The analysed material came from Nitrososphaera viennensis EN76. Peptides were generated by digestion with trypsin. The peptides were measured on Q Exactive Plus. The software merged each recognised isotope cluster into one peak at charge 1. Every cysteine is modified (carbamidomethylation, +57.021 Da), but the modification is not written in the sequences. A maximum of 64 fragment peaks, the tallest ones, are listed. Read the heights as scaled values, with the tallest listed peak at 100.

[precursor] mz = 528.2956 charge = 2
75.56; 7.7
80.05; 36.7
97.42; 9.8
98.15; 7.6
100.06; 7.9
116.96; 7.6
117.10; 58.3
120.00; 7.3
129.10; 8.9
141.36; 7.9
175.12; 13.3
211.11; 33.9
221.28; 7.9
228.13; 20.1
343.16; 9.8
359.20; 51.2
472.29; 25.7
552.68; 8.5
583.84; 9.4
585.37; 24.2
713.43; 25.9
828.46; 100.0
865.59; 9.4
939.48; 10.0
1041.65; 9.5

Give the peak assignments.
y7 at 828.46 | y3 at 359.20 | b2-NH3 at 211.11 | y6 at 713.43 | y4 at 472.29 | y5 at 585.37 | b2 at 228.13 | y1 at 175.12 | y8-NH3 at 939.48 | b3 at 343.16

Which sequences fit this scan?
VQDQLISPR (very high, 99%)

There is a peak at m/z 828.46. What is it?
m/z 828.46: y7, the last 7 residues (DQLISPR), charge 1+.

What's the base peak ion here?
m/z 828.46 is identified as y7, representing the last 7 residues (DQLISPR), charge 1+.